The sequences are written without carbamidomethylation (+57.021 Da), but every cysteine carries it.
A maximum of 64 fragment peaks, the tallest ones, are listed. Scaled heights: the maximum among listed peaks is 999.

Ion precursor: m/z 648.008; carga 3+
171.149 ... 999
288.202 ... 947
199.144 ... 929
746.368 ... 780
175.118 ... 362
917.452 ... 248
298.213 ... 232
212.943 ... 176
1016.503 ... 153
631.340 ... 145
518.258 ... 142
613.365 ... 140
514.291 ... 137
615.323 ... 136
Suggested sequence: VVVVATDELGNVDLDDLR 90%
Explained intensity: 85% | Bonds covered: 8 of 17 | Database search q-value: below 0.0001 | Residues whose order the peaks leave open: V4-L9, G10-V12
Peak annotations:
171.149	a2
288.202	y2
199.144	b2
746.368	y6
175.118	y1
298.213	b3
1016.503	y9
631.340	y5
518.258	y4

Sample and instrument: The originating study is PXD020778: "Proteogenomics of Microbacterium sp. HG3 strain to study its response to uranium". The biological source of the sample is Microbacterium sp. Recorded for this sample: strain: HG3. Cleaved with trypsin. Instrument | Q Exactive HF.